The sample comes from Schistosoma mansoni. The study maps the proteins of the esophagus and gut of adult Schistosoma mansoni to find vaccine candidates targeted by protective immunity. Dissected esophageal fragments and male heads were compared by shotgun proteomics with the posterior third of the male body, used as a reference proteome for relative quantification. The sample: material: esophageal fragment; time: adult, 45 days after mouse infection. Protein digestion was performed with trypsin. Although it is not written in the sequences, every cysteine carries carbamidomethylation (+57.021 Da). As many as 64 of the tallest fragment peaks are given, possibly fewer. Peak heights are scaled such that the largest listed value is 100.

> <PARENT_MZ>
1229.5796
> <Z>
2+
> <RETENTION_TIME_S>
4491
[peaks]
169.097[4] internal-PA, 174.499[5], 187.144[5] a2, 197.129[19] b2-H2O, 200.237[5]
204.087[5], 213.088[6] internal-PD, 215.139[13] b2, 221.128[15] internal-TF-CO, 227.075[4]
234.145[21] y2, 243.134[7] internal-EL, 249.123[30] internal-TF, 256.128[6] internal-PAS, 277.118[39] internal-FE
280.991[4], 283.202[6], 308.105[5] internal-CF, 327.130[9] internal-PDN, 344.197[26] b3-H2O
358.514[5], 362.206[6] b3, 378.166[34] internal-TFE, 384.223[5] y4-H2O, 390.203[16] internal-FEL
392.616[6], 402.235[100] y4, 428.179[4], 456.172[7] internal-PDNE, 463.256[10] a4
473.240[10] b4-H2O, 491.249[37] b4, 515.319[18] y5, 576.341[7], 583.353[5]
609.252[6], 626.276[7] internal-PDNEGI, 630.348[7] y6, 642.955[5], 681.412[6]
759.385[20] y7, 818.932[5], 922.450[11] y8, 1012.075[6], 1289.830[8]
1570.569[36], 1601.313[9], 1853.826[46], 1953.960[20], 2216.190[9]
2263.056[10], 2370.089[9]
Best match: LTFELPDNEGICFYEDLPASK
Estimated probability: 90%
Close rivals: none in contention
Monoisotopic mass: 2457.1410 Da | Precursor mass error: +1.5 ppm | Explained intensity: 68% | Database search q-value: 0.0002 | Precursor neutral mass: 2457.145 Da